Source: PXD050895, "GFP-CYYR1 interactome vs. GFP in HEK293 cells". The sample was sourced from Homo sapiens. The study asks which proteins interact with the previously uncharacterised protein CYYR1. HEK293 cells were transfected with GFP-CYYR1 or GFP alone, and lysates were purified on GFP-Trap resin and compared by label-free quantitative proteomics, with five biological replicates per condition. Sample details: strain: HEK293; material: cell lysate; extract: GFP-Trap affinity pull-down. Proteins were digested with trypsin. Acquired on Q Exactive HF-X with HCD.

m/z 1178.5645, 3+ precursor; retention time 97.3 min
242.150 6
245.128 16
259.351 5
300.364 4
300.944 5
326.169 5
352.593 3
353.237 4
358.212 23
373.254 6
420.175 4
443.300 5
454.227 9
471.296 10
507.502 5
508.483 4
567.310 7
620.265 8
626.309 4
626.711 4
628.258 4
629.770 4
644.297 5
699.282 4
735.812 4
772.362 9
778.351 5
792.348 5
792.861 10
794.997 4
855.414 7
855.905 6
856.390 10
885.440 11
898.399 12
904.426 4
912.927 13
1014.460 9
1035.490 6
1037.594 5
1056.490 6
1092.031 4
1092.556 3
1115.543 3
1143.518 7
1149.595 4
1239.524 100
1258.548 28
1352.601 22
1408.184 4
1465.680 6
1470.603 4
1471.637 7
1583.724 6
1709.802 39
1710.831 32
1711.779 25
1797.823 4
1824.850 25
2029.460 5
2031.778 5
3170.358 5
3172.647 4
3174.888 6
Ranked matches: {"SDGREVQLEEDPDLQLPFLLPEDGYSCDVVR": "good"}
Formula: C153H237N39O55S | Matched intensity: 71% | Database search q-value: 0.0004 | Measured neutral mass: 3532.672 Da
Fragment assignments: y11 at 1239.524, y15 at 1709.802, b11 at 1258.548, b15 at 1711.779, b16 at 1824.850, internal-LPF at 358.212, y12 at 1352.601, internal-PF at 245.128, b16 2+ at 912.927, y8 at 898.399, b8 at 885.440, b15 2+ at 856.390, internal-LPFL at 471.296, b7 at 772.362, b9 at 1014.460, internal-PDLQ at 454.227, y11 2+ at 620.265, y15 2+ at 855.414, internal-PDLQL at 567.310, b10 at 1143.518, y13 at 1465.680, internal-QL at 242.150, y3 at 373.254, b14 at 1583.724, b14 2+ at 792.348, internal-PDL at 326.169, b6 at 644.297, b13 2+ at 735.812, b11 2+ at 629.770, b13 at 1470.603, b16-NH3 2+ at 904.426